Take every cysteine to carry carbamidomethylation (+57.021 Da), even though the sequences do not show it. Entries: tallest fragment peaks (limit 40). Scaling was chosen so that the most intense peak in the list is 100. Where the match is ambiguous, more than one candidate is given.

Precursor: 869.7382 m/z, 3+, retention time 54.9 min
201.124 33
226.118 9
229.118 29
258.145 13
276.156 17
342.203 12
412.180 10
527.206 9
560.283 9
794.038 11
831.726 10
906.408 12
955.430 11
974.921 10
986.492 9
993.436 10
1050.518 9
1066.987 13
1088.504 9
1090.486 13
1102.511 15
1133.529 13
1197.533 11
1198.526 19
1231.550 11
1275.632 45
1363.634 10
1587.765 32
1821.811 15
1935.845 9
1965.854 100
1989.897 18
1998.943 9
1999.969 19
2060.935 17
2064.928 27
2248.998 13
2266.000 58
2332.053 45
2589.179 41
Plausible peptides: no confident match

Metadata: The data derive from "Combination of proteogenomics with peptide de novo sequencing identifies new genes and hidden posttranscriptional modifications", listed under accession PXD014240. The sample comes from Sordaria macrospora. The protease used was trypsin.